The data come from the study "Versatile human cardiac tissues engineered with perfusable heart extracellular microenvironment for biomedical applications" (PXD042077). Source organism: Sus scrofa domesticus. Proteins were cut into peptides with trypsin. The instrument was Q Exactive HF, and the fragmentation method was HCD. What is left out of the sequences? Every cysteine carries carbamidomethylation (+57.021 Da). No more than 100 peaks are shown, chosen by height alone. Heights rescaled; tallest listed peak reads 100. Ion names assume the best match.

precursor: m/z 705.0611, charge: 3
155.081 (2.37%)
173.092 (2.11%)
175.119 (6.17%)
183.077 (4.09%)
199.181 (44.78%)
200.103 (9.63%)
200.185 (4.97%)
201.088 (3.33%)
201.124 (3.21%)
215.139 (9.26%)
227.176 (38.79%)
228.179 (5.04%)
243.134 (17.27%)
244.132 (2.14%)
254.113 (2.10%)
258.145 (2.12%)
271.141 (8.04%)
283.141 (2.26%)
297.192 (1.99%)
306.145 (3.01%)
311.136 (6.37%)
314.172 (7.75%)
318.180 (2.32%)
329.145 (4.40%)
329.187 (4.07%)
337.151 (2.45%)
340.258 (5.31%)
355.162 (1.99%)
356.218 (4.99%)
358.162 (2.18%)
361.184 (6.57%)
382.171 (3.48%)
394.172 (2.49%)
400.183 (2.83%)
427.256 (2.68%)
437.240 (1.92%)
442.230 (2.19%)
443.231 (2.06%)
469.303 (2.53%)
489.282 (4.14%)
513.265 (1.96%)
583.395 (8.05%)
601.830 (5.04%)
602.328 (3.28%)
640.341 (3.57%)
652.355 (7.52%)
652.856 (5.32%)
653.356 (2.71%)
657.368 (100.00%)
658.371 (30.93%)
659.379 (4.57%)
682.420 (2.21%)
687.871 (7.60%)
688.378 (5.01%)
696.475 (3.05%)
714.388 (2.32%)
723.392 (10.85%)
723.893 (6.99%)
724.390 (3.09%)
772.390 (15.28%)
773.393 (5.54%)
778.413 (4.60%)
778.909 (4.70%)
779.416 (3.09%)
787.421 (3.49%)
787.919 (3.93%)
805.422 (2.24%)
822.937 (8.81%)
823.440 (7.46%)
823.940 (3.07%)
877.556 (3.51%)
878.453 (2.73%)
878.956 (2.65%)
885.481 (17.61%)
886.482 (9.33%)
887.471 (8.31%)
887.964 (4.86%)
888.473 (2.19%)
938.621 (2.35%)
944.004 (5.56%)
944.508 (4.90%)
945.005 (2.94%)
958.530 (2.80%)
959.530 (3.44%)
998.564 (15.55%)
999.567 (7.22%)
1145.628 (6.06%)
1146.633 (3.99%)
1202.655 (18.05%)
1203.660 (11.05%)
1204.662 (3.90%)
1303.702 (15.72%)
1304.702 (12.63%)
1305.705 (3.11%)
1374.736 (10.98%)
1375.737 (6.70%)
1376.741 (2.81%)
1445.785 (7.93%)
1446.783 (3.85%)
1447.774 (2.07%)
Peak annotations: 175.12 = y1 +R, 361.18 = y3 +GE, 489.28 = y4 +K, 657.37 = y6 +PA, 329.19 = y6²⁺, 772.39 = y7 +D, 885.48 = y8 +L, 998.56 = y9 +L, 1145.63 = y10 +F, 1202.66 = y11 +G, 601.83 = y11²⁺, 1303.70 = y12 +T, 652.36 = y12²⁺, 1374.74 = y13 +A, 687.87 = y13²⁺, 1445.79 = y14 +A, 723.39 = y14²⁺, 787.42 = y15²⁺ +Q, 822.94 = y16²⁺ +A, 887.47 = y17²⁺ +E, 944.00 = y18²⁺ +L, 227.18 = b2 +LL, 340.26 = b3 +L, 469.30 = b4 +E, 640.34 = y6-NH3, 714.39 = y14-H2O²⁺, 778.41 = y15-H2O²⁺, 878.45 = y17-H2O²⁺, 199.18 = a2, 155.08 = internal AT-H2O, 173.09 = internal AT, 183.08 = internal EA-H2O, 200.10 = internal AQ, 201.09 = internal EA, 215.14 = internal LE-CO, 243.13 = internal LE, 271.14 = internal AQA, 297.19 = internal PAK, 306.15 = internal TGF, 311.14 = internal EAQ-H2O, 314.17 = internal LEA, 318.18 = internal GFL, 329.15 = internal EAQ, 356.22 = internal LLE, 400.18 = internal EAQA, 427.26 = internal LLEA, 442.23 = internal LEAQ, 200.19 = a2 iso1, 228.18 = b2 iso1, 602.33 = y11²⁺ iso1, 652.86 = y12²⁺ iso1, 653.36 = y12²⁺ iso2, 658.37 = y6 iso1, 659.38 = y6 iso2, 688.38 = y13²⁺ iso1, 723.89 = y14²⁺ iso1, 724.39 = y14²⁺ iso2, 773.39 = y7 iso1, 778.91 = y15-H2O²⁺ iso1, 779.42 = y15-H2O²⁺ iso2, 787.92 = y15²⁺ iso1, 823.44 = y16²⁺ iso1, 823.94 = y16²⁺ iso2, 878.96 = y17-H2O²⁺ iso1, 886.48 = y8 iso1, 944.51 = y18²⁺ iso1, 945.01 = y18²⁺ iso2, 999.57 = y9 iso1, 1146.63 = y10 iso1, 1203.66 = y11 iso1, 1204.66 = y11 iso2, 1304.70 = y12 iso1, 1305.71 = y12 iso2, 1375.74 = y13 iso1, 1376.74 = y13 iso2, 1446.78 = y14 iso1
Candidates: {"LLLEAQAATGFLLDPAKGER": "firm"}
Monoisotopic mass: 2112.1579 Da
Mass error: +1.7 ppm
Explained intensity: 91%
Backbone bonds with an ion: 16 of 19
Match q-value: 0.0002
Neutral mass: 2112.161 Da